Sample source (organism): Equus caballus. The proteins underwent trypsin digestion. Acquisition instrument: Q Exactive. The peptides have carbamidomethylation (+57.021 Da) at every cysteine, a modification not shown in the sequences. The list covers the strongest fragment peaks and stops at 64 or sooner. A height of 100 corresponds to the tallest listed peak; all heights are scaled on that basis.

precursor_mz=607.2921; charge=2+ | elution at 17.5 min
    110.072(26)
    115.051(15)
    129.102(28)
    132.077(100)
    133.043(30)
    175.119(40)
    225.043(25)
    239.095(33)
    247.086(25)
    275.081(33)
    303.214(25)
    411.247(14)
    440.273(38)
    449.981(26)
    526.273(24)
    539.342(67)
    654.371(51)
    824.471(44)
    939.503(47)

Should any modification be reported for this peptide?
No modifications to list.

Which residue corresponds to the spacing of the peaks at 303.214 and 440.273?
Gap: 137.059 | Match: histidine (H) | Residue mass: 137.059

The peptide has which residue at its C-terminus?
The residue is lysine (K).

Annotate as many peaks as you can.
{"303.214": "y2", "440.273": "y3", "539.342": "y4", "654.371": "y5", "824.471": "y7", "939.503": "y8", "275.081": "b2", "129.102": "y1-18", "247.086": "a2", "110.072": "imm H", "133.043": "imm C(cam)"}

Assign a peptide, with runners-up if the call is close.
NCDGIDVHRK
Reliability: 99%

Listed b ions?
b2.